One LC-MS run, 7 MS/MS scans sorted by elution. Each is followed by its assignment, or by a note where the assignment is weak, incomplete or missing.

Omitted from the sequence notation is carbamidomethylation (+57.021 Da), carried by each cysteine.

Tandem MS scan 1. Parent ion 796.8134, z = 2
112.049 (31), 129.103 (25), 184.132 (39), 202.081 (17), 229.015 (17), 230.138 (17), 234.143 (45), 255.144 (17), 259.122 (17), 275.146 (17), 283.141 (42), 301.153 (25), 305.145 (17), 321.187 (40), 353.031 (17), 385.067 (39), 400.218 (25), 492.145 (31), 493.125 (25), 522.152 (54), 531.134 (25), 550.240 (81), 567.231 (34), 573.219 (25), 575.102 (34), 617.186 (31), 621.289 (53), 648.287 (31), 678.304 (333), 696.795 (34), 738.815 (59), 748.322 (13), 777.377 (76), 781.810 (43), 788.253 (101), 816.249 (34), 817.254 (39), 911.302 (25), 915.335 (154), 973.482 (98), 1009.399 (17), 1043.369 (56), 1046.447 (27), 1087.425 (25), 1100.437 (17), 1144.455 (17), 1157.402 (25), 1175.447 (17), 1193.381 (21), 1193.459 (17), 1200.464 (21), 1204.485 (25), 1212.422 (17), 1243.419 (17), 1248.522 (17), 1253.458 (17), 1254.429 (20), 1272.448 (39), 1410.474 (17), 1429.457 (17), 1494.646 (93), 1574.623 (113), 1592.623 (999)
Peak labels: nothing assigned
Likeliest peptide: unassigned

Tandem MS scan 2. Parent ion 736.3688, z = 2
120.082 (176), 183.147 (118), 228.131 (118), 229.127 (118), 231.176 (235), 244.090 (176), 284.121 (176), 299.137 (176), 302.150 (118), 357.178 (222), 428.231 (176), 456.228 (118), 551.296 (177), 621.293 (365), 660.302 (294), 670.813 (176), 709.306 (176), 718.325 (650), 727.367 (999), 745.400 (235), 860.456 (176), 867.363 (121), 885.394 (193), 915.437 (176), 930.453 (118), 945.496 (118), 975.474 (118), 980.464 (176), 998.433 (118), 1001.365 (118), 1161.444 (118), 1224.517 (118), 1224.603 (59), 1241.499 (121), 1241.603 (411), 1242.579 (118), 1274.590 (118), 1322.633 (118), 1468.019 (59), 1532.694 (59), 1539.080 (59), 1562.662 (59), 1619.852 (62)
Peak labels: nothing assigned
Likeliest peptide: not identified

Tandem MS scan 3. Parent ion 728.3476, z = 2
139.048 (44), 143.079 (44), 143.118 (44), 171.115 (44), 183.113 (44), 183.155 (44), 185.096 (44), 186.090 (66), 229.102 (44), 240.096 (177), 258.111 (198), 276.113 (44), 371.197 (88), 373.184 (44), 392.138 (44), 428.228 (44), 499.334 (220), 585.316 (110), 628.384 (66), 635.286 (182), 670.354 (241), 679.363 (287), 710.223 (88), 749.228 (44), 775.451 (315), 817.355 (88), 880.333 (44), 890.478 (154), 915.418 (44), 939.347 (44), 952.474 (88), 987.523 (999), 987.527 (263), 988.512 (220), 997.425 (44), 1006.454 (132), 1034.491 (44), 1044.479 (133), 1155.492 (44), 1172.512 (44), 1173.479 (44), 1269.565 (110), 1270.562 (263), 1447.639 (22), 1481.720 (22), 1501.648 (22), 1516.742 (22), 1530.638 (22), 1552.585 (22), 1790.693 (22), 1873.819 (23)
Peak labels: nothing assigned
Likeliest peptide: unassigned

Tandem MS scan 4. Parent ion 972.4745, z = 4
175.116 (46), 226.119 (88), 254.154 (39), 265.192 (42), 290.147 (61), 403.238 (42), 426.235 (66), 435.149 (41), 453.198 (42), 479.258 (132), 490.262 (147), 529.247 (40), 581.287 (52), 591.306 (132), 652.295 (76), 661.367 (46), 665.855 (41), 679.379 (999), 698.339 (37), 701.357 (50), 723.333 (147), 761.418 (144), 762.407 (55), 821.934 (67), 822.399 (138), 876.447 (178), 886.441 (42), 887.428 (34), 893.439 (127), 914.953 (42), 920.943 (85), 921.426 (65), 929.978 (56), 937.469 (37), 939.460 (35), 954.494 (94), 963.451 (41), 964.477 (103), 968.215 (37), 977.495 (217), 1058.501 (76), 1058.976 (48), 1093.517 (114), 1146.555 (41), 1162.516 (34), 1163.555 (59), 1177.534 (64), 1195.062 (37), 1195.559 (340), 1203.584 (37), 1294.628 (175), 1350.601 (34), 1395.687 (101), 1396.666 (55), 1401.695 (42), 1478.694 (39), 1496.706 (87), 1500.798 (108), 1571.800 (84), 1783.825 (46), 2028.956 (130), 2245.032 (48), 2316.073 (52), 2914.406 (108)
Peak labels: 175.116 -> y(1) +R; 290.147 -> y(2) +D; 403.238 -> y(3) +L; 679.379 -> y(5) +LY; 1401.695 -> y(13); 701.357 -> y(13)++; 886.441 -> y(16)++ +RDV; 591.306 -> y(16)+++; 1058.501 -> b(19)++; 661.367 -> y(5)-H2O; 920.943 -> y(17)-H3PO4++; 964.477 -> y(18)-H3PO4++; 1203.584 -> y(22)-H2O++; 968.215 -> precursor-NH3++++
Likeliest peptide: M[+15.9949]S[+79.9663]VGLKVSAFLHPTLALSS[+79.9663]RDVSLSSSSSSLYLDR - 10%; else M[+15.9949]S[+79.9663]VGLKVSAFLHPTLALS[+79.9663]SRDVSLSSSSSSLYLDR - 10%; else M[+15.9949]SVGLKVSAFLHPT[+79.9663]LALSS[+79.9663]RDVSLSSSSSSLYLDR - 10%; else M[+15.9949]SVGLKVSAFLHPT[+79.9663]LALS[+79.9663]SRDVSLSSSSSSLYLDR - 10%
The peaks do not settle the modification site.

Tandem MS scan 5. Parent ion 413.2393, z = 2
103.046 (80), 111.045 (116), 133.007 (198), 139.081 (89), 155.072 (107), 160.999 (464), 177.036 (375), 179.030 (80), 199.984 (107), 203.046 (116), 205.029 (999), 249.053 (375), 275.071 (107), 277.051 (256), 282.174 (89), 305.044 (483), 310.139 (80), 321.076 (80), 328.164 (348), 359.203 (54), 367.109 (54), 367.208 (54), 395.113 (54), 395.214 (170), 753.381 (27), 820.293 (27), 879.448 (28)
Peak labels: nothing assigned
Likeliest peptide: no reliable match

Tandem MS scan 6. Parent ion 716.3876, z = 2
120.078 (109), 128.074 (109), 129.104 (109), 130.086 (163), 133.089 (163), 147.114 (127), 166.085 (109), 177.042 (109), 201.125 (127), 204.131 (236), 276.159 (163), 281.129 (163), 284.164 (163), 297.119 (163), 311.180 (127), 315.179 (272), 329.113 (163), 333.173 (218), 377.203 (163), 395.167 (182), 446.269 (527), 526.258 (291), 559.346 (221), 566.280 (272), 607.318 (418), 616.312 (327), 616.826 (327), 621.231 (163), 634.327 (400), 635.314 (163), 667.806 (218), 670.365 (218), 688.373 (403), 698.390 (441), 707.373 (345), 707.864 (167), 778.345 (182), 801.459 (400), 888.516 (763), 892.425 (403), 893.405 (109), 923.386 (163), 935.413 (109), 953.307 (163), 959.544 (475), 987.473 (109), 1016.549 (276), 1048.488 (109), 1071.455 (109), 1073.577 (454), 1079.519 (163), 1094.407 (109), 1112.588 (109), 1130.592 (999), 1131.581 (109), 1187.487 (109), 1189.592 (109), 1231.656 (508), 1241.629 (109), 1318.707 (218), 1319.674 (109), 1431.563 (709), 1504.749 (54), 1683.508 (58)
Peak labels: nothing assigned
Likeliest peptide: no reliable match

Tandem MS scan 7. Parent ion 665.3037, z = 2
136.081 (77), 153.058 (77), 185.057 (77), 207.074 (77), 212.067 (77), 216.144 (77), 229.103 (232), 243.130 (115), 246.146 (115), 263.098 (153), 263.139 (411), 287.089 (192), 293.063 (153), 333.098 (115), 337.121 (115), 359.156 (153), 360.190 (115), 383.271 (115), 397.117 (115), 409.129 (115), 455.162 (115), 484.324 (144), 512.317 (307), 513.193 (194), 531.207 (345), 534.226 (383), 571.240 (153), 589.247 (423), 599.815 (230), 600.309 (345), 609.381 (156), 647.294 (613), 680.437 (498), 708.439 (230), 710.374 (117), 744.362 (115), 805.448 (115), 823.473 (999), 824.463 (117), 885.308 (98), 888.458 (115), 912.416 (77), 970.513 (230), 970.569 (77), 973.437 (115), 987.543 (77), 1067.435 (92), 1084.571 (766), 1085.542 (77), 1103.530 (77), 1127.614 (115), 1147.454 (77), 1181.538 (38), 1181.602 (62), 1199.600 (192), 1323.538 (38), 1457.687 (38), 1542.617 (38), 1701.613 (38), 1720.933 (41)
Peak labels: nothing assigned
Likeliest peptide: no peptide assigned

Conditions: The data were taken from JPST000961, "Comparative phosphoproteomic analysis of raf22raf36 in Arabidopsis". The sample was obtained from Arabidopsis thaliana. Phosphopeptide-enriched protein digests from Arabidopsis plants analysed by LC-MS/MS on a TripleTOF 5600. Digested with trypsin. Instrument: TripleTOF 5600.